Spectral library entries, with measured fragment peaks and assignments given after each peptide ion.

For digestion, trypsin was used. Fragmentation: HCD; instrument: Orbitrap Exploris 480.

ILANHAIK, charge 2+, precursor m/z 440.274
120.081 1
129.102 7 y1-H2O
130.086 11 y1-NH3
147.113 15 y1
157.133 4 internal LA-CO
185.128 3 internal LA
199.180 78 a2
209.103 9 internal HA
227.175 18 b2
252.109 4 internal NH
260.197 5 y2
291.671 2 y5++
295.152 1
296.681 2
298.212 1 b3
304.176 2
305.135 4
306.119 3
322.187 5 internal HAI
323.146 26 internal ANH
327.189 5 y6++
331.233 9 y3
351.141 4
366.188 5
375.219 1 y7-NH3++
376.172 2
377.156 7
383.731 19 y7++
394.183 41 internal ANHA
408.235 6
419.203 1
422.177 1
436.229 8 internal LANH
450.281 2 y4-H2O
462.245 2
468.292 15 y4
479.272 9
489.256 1
490.240 6
507.267 47
521.318 2 a5
525.276 2
549.313 2 b5
565.310 2 y5-NH3
575.330 1
582.335 14 y5
592.357 5 a6
603.324 3 b6-NH3
618.336 3
620.351 22 b6
635.362 3
636.347 9 y6-NH3
653.373 100 y6
664.343 1
731.419 1
733.435 1 b7
748.445 3
749.430 6 y7-NH3
766.456 65 y7
How sure: 0.99

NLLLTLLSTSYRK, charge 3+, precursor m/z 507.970
138.091 3
141.102 6
142.123 2
155.118 17
183.112 21
187.144 24 internal LT-CO
197.128 7 internal LT-H2O
199.180 30 internal LL-CO
200.139 100 a2
211.107 2 b2-NH3
215.139 23 internal LT
227.175 21 internal LL
228.134 26 b2
237.160 2
279.170 3
282.181 5
296.197 2
307.165 3
310.212 25 internal LLT-H2O
323.207 2 b3-H2O
324.190 3 b3-NH3
327.681 4 y5++
328.223 21 internal LLT
341.218 12 b3
350.243 2
371.197 5 y6++
395.300 3
413.311 3
423.296 7
425.213 2
427.739 8 y7++
441.306 5 internal LLLT
451.290 2
466.274 5 y3
484.281 8 y8++
521.297 2
525.800 3 y9-H2O++
526.260 3
534.805 17 y9++
536.381 3
537.337 2 b5-H2O
553.309 15 y4
582.342 5 y10-H2O++
591.347 14 y10++
595.283 2
613.293 11
638.886 2 y11-H2O++
647.890 7 y11++
654.356 22 y5
705.367 5
723.378 3 y6-H2O
724.365 4 y6-NH3
726.378 6
741.389 87 y6
836.460 3 y7-H2O
837.448 3 y7-NH3
839.462 3
854.472 55 y7
940.509 3
967.556 23 y8
1051.586 2 y9-NH3
1068.605 29 y9
1181.693 3 y10
1191.673 4
How sure: 0.99